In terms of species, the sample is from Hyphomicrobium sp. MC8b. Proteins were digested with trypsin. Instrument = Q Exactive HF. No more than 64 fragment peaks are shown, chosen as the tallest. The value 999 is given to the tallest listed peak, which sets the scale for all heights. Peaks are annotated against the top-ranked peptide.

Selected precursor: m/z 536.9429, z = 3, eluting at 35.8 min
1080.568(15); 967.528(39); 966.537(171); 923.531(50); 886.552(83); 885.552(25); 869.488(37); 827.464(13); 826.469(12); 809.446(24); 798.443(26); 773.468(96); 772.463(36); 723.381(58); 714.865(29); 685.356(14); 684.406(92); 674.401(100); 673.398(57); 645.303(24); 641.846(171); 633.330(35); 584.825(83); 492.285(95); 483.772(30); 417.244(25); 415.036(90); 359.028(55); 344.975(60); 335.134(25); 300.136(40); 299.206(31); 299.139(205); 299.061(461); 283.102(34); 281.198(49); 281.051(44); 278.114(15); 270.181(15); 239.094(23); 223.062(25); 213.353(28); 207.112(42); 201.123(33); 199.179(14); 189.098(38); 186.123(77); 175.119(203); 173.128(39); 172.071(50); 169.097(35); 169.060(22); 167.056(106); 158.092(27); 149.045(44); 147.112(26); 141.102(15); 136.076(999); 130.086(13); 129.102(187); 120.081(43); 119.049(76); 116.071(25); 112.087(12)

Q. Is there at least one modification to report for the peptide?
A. No, none.

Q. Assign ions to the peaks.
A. 175.119 [y1], 417.244 [y3], 492.285 [y8++], 584.825 [y10++], 641.846 [y11++], 723.381 [y12++], 158.092 [y1-NH3], 685.356 [y5-NH3], 798.443 [y6-NH3], 869.488 [y7-NH3], 966.537 [y8-NH3], 483.772 [y8-NH3++], 633.330 [y11-NH3++], 714.865 [y12-NH3++], 299.139 [a2], 141.102 [int. PA-CO], 169.097 [int. PA], 172.071 [int. NG], 278.114 [int. YN], 335.134 [int. YNG], 112.087 [imm. R-NH3], 136.076 [imm. Y]

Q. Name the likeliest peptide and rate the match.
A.
1. YYNGQPAIREIER - 0.99
Likely co-fragmented peptide: GKLVGILTNR (2+, m/z 535.84): 186.123 [b2], 299.206 [b3], 673.398 [y6], 772.463 [y7], 885.552 [y8]